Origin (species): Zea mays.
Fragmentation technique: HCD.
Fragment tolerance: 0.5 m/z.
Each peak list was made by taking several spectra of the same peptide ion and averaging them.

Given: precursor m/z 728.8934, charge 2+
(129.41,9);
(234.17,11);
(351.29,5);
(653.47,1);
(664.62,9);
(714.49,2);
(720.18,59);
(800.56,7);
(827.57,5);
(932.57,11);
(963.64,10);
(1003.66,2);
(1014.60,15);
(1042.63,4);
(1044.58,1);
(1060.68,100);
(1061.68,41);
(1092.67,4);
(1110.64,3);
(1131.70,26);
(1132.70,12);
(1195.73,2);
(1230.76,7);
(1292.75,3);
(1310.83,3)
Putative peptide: EPVAPYERPALSK
Match probability: 0.99
PTMs: none; Bond coverage: 8 of 12; Stretches of unproven order: E7-A10, S12-K13
Assigned peaks: 234.17 y2, 653.47 y6-H2O, 664.62 y12^2, 720.18 p-H2O^2, 800.56 y7, 963.64 y8, 1042.63 y9-H2O, 1060.68 y9, 1061.68 y9 iso1, 1092.67 b10-H2O, 1110.64 b10, 1131.70 y10, 1132.70 y10 iso1, 1195.73 a11, 1230.76 y11, 1292.75 b12-H2O